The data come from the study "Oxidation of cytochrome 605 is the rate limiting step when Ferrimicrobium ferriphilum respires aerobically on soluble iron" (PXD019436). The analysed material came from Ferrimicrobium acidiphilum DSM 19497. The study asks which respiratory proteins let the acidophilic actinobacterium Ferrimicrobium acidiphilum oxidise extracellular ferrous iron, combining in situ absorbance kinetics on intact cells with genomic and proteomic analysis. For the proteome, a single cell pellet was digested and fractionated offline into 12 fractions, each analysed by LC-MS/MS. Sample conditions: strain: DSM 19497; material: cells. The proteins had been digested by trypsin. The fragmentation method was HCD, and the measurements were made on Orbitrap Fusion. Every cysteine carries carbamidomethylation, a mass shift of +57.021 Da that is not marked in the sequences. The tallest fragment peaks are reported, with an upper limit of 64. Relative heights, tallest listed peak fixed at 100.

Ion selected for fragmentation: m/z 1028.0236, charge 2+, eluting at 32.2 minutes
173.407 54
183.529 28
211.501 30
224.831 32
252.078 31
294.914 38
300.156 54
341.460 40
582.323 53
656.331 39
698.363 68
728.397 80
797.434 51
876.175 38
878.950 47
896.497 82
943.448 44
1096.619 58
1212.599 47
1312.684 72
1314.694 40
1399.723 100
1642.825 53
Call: VAELDQSTDTVVVHEWVK (90%)
Modified residues: none; Chemical formula: C91H143N23O31; Monoisotopic mass: 2054.0320 Da; Error: +0.3 ppm; Intensity explained: 49%; From protein: 2,3,4,5-tetrahydropyridine-2,6-dicarboxylate N-succinyltransferase (dapD, A0A0D8FWR3); Protein positions: 42-59; Species: Ferrimicrobium acidiphilum
Peak annotations: y5 698.363 | y6 797.434 | y7 896.497 | y9 1096.619 | y11 1312.684 | y12 1399.723 | y14 1642.825 | b3 300.156 | b6 656.331